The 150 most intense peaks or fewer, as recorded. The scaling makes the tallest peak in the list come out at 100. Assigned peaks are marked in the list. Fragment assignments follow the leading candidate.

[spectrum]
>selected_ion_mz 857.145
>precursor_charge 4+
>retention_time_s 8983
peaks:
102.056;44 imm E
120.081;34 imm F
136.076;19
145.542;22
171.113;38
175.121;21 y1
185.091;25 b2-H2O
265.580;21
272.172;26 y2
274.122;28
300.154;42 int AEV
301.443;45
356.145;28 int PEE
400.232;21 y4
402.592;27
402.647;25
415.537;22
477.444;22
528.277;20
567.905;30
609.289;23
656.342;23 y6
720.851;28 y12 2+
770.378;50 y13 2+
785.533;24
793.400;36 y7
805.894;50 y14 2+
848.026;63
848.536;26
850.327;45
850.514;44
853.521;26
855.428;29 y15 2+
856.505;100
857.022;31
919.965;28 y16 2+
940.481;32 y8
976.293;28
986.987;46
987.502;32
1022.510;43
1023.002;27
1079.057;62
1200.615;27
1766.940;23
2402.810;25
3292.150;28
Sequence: TTIPEEEEEEEEAAEVAVEEELFHQQGAPR [0.90]
Calculated mass: 3424.5430 Da
Explained intensity: 33%
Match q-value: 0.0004
Protein match: Lamin-B1 (LMNB1, A0A4X1UHX7)
Protein positions: 548-577
Protein's organism: Sus scrofa
Observed mass: 3424.551 Da

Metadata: Organism of origin: Sus scrofa domesticus. Proteins were digested with trypsin. Precursors were fragmented using HCD; instrument: Q Exactive HF.